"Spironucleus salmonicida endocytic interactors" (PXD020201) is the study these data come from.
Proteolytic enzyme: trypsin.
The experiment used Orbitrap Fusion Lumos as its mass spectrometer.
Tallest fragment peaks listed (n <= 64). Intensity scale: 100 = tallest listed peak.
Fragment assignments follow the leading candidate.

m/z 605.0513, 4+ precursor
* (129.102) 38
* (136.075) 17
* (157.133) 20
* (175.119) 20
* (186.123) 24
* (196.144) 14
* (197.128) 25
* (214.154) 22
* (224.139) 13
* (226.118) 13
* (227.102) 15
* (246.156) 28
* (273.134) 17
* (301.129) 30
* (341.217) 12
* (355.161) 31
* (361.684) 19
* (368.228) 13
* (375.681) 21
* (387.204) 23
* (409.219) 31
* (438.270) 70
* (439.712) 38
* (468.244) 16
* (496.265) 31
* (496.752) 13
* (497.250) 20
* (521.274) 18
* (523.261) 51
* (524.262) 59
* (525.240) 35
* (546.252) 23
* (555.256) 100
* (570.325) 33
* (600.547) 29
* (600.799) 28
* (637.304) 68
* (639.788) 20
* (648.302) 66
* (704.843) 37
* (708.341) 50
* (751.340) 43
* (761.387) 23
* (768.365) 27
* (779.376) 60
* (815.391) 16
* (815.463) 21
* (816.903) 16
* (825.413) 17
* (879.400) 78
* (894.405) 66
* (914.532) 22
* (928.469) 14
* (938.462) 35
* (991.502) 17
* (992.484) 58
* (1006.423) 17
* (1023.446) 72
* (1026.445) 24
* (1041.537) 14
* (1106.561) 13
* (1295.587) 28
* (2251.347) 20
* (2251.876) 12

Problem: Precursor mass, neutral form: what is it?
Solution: Multiplying (m/z − 1.00728) by 4 gives a neutral mass of 2416.176 Da.

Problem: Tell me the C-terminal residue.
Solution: R, that is, arginine.

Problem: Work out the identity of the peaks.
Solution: 136.075 = imm(Y), 175.119 = y1, 186.123 = int. GK, 214.154 = a2, 224.139 = b2-H2O, 227.102 = int. PE, 246.156 = y2, 273.134 = int. YH-CO, 301.129 = int. YH, 355.161 = int. PEQ, 375.681 = b6-H2O++, 387.204 = b3-H2O, 409.219 = y3, 439.712 = b7-H2O++, 468.244 = int. PEQL, 523.261 = y4, 524.262 = b4-H2O, 525.240 = b4-NH3, 600.547 = parent-H2O++++, 600.799 = parent-NH3++++, 637.304 = y5, 639.788 = y12-NH3++, 648.302 = y12++, 704.843 = y13++, 708.341 = y6, 751.340 = b6-NH3, 761.387 = y14++, 768.365 = b6, 779.376 = y7, 816.903 = y15-NH3++, 825.413 = y15++, 879.400 = b7-NH3, 894.405 = y8, 938.462 = y17++, 991.502 = b8-H2O, 992.484 = b8-NH3, 1006.423 = y9-NH3, 1023.446 = y9, 1295.587 = y12

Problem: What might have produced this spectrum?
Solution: QIYHPEQLISGKEDAANNYAR
Estimated confidence: 99%

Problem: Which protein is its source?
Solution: Tubulin alpha chain (SS50377_14721, V6LKH9), residues 85 to 105; the same sequence is also encoded elsewhere (other genes: 3).